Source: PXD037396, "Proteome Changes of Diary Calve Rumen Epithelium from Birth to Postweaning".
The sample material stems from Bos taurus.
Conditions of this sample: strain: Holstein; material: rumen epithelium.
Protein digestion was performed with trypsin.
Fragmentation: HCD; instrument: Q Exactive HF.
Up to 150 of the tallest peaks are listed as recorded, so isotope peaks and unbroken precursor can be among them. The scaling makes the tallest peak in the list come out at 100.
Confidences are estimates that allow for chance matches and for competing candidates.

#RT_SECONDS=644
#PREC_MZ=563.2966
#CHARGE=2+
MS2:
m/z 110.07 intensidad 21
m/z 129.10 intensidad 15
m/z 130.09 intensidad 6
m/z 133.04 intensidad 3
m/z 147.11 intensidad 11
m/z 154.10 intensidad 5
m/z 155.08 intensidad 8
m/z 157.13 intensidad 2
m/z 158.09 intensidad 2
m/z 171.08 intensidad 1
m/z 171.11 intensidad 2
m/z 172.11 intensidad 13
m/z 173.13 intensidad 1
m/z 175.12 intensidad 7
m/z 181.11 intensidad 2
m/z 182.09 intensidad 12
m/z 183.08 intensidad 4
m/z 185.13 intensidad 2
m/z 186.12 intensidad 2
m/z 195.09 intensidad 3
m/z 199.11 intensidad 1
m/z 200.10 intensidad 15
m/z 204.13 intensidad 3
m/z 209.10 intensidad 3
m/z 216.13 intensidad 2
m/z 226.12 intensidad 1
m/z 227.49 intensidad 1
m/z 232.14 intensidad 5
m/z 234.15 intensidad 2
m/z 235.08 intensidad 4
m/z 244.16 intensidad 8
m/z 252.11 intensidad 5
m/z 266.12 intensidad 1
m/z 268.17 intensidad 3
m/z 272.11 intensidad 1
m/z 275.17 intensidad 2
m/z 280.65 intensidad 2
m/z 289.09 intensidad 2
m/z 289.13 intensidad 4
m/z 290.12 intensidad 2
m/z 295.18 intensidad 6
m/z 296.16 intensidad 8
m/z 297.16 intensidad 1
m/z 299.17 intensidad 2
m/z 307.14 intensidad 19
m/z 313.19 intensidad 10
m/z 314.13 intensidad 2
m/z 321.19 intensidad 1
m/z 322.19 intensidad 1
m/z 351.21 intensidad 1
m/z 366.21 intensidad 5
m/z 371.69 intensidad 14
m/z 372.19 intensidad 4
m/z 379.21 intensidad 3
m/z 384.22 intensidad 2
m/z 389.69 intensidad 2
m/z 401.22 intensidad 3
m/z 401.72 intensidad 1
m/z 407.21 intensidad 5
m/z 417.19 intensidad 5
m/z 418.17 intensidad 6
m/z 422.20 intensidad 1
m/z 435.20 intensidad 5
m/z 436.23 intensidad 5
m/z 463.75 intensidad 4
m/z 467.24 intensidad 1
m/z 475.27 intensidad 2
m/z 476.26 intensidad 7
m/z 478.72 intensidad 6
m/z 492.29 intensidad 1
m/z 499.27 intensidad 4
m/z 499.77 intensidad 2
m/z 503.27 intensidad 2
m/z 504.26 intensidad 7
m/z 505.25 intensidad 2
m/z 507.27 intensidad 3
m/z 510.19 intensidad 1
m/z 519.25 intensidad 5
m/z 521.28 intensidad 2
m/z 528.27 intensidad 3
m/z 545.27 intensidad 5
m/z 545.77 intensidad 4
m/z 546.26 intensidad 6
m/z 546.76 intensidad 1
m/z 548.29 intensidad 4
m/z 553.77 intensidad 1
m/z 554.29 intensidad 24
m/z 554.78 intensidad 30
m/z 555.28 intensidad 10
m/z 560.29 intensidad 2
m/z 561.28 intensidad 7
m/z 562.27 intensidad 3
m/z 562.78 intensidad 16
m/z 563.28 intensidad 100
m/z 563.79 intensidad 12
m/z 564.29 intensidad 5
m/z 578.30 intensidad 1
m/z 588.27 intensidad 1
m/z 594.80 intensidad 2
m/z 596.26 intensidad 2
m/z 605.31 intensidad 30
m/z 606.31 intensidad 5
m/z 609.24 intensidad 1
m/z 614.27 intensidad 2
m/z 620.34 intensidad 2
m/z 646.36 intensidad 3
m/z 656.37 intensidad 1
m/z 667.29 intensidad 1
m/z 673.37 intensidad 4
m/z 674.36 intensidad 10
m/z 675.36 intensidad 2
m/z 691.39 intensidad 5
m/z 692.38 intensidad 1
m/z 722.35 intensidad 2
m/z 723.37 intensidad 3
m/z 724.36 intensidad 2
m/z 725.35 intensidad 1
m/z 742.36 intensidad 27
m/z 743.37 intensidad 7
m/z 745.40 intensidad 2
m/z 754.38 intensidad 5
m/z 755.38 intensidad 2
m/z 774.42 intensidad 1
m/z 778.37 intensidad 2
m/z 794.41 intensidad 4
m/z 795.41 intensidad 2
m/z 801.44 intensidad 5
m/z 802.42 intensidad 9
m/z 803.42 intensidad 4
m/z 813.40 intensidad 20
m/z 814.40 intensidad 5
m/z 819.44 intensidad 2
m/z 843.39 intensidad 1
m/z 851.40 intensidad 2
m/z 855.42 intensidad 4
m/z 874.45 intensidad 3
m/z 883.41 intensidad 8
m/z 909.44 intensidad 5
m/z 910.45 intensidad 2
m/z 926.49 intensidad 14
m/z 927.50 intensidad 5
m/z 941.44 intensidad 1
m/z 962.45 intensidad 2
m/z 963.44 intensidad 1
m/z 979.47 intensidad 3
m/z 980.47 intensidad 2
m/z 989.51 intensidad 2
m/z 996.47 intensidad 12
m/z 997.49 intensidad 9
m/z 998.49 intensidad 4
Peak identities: 147.11 -> y1 +K; 307.14 -> y2 +C[Carbamidomethyl]; 435.20 -> y3 +Q; 548.29 -> y4 +L; 605.31 -> y5 +G; 742.36 -> y6 +H; 371.69 -> y6++; 813.40 -> y7 +A; 407.21 -> y7++; 926.49 -> y8 +L; 463.75 -> y8++; 499.27 -> y9++ +A; 200.10 -> b2 +QA; 313.19 -> b3 +L; 384.22 -> b4 +A; 521.28 -> b5 +H; 578.30 -> b6 +G; 691.39 -> b7 +L; 819.44 -> b8 +Q; 979.47 -> b9 +C[Carbamidomethyl]; 129.10 -> y1-H2O; 130.09 -> y1-NH3; 289.13 -> y2-H2O; 290.12 -> y2-NH3; 417.19 -> y3-H2O; 418.17 -> y3-NH3; 588.27 -> y5-NH3; 725.35 -> y6-NH3; 182.09 -> b2-H2O; 183.08 -> b2-NH3; 295.18 -> b3-H2O; 296.16 -> b3-NH3; 366.21 -> b4-H2O; 503.27 -> b5-H2O; 504.26 -> b5-NH3; 560.29 -> b6-H2O; 561.28 -> b6-NH3; 280.65 -> b6-H2O++; 673.37 -> b7-H2O; 674.36 -> b7-NH3; 801.44 -> b8-H2O; 802.42 -> b8-NH3; 401.22 -> b8-H2O++; 962.45 -> b9-NH3; 172.11 -> a2; 554.29 -> parent-H2O++; 554.78 -> parent-NH3++; 157.13 -> int AL-CO; 171.11 -> int GL; 181.11 -> int AH-CO; 185.13 -> int AL; 195.09 -> int HG; 209.10 -> int AH; 266.12 -> int AHG; 289.09 -> int QC[Carbamidomethyl]; 299.17 -> int GLQ; 322.19 -> int LAH; 379.21 -> int LAHG; 436.23 -> int HGLQ; 110.07 -> imm(H); 133.04 -> imm(C(cam)); 297.16 -> b3-NH3 M+1; 372.19 -> y6++ M+1; 499.77 -> y9++ M+1; 555.28 -> parent-NH3++ M+1; 606.31 -> y5 M+1; 675.36 -> b7-NH3 M+1; 743.37 -> y6 M+1; 803.42 -> b8-NH3 M+1; 814.40 -> y7 M+1; 927.50 -> y8 M+1; 963.44 -> b9-NH3 M+1; 980.47 -> b9 M+1
Likeliest peptide: QALAHGLQC[Carbamidomethyl]K
How sure: 99%
Modifications: carbamidomethylation on C9 | Elemental formula: C47H80N16O14S | Mass error: +2.3 ppm | Intensity explained: 58% | Backbone bonds with an ion: 9 of 9 | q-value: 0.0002 | Taxon: Bos taurus | Observed mass: 1124.579 Da | Residues the ladder does not order: none